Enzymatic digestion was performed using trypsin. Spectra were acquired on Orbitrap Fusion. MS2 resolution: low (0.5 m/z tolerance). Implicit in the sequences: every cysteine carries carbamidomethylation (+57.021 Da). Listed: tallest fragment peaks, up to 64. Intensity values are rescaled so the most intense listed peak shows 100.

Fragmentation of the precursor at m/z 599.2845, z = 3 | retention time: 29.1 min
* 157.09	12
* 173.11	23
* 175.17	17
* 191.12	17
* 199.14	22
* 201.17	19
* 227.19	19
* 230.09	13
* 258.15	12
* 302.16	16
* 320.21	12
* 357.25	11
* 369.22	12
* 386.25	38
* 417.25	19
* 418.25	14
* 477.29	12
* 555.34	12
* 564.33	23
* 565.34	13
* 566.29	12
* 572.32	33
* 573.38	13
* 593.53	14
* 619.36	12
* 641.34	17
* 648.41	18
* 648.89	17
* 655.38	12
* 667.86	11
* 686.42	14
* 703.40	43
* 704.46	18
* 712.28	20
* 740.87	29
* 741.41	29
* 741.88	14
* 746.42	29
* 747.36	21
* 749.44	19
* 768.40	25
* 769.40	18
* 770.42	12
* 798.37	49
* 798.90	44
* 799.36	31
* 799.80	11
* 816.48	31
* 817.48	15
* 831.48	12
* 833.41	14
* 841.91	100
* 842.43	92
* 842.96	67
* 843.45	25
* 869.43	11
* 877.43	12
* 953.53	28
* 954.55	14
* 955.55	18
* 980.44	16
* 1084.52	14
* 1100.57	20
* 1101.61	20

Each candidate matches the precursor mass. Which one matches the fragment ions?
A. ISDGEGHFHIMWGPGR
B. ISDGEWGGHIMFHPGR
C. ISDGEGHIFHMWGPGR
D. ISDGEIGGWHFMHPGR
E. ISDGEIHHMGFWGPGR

Option A. Matched b and y ions per candidate: 16 for A, 6 for B, 11 for C, 6 for D and 8 for E.

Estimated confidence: 0.99
Fragment ions: {"841.91": "y15 2+", "798.37": "y14 2+", "703.40": "y6", "386.25": "y4", "572.32": "y5", "816.48": "y7", "740.87": "y13 2+", "953.53": "y8", "173.11": "a2", "712.28": "y12 2+", "1100.57": "y9", "201.17": "b2", "704.46": "y6 isotope", "175.17": "y1", "980.44": "b9", "817.48": "y7 isotope", "593.53": "precursor-H2O 3+", "954.55": "y8 isotope", "573.38": "y5 isotope", "555.34": "y5-NH3", "369.22": "y4-NH3", "477.29": "y8 2+", "619.36": "y10 2+"}